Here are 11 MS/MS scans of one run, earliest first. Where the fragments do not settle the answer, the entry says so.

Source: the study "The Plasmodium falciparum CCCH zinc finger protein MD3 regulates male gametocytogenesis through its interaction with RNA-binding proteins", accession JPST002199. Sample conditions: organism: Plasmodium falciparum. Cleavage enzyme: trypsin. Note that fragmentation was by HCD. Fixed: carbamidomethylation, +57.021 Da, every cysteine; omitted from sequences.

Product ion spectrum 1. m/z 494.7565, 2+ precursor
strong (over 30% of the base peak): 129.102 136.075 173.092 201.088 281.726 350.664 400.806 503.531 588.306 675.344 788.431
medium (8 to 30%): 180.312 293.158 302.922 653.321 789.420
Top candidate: AELSEGQVR
Certainty: 0.85
Not ruled out: -
Stretches of unproven order: A1-E2, E5-R9
Identified fragments:
588.306: y5
675.344: y6 +S
788.431: y7 +L
201.088: b2 +AE
173.092: a2

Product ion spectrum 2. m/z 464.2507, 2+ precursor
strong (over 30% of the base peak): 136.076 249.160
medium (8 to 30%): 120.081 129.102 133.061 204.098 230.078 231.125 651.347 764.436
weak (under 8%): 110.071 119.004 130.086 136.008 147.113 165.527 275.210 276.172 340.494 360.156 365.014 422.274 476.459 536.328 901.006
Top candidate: YLDNFKK
Certainty: 0.80
Not ruled out: YIDNFKK, probability 0.15
These differ only by I and L, which have the same mass.
Identified fragments, taking the likeliest candidate:
147.113: y1 +K
275.210: y2 +K
422.274: y3 +F
536.328: y4 +N
651.347: y5 +D
764.436: y6 +L
129.102: y1-H2O
130.086: y1-NH3
249.160: a2
230.078: int. DN
276.172: int. FK
120.081: immonium F
136.076: immonium Y

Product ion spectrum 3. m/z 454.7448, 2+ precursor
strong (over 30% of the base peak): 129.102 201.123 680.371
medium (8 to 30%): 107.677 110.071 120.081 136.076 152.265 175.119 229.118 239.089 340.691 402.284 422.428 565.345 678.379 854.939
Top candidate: DLDYVKR
Certainty: 0.80
Not ruled out: -
Identified fragments:
175.119: y1 +R
402.284: y3 +VK
565.345: y4 +Y
680.371: y5 +D
340.691: y5^2
229.118: b2 +DL
201.123: a2
136.076: immonium Y

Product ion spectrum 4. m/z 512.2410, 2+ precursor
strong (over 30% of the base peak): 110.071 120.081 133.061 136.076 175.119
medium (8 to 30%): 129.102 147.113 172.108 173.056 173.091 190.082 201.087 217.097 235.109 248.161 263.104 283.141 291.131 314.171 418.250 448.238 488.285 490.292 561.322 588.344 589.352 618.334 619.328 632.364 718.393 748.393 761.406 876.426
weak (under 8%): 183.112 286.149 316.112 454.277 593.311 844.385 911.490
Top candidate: no confident match
Part of the spectrum fits: FDEAIAETK, charge 2, m/z 512.25; its peaks: y1 147.113, y2 248.161, b2 263.104, y4 448.238, y5 561.322, y6 632.364, y7 761.406, y8 876.426

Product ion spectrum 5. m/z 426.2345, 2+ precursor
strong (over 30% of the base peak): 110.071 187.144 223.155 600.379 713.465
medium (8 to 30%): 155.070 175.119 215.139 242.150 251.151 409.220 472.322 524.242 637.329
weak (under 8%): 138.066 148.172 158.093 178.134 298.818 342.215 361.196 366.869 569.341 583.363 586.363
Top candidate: TLIDYAR
Certainty: 0.80
Not ruled out: -
Identified fragments:
175.119: y1 +R
409.220: y3 +YA
524.242: y4 +D
637.329: y5 +I
215.139: b2 +TL
158.093: y1-NH3
187.144: a2

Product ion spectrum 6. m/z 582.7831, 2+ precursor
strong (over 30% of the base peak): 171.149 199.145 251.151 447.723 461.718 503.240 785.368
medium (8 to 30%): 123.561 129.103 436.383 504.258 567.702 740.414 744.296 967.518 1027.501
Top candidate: unassigned

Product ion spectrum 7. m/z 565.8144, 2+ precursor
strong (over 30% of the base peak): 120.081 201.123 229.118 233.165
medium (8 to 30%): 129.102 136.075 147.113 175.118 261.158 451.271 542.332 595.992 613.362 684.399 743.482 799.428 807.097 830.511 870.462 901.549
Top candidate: FIADAAPNAIK
Certainty: 0.98
Not ruled out: -
Stretches of unproven order: F1-I2, P7-I10
Identified fragments:
147.113: y1 +K
542.332: y5
613.362: y6 +A
684.399: y7 +A
799.428: y8 +D
870.462: y9 +A
261.158: b2 +FI
129.102: y1-H2O
233.165: a2
120.081: immonium F

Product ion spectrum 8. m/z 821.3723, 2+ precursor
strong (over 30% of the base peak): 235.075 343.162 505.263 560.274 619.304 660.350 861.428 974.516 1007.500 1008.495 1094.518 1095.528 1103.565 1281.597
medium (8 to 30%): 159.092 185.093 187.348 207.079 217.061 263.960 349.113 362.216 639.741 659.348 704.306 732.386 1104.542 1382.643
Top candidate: no peptide assigned

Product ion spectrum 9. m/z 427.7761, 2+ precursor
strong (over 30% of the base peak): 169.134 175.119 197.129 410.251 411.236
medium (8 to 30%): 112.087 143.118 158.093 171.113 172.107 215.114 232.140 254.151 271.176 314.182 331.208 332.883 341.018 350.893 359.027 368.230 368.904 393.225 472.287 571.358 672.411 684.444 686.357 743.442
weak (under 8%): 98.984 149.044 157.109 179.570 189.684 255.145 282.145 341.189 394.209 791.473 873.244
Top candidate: unidentified

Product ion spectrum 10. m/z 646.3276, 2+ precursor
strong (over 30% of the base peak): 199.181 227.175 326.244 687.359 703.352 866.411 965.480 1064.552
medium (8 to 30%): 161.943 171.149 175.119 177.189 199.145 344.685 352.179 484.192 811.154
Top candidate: no confident match

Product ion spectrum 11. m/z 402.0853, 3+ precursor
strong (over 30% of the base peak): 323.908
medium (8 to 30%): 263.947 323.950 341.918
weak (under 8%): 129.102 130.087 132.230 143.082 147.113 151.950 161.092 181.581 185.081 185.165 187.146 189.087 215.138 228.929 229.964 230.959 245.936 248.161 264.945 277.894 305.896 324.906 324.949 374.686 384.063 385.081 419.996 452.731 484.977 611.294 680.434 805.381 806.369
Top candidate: unassigned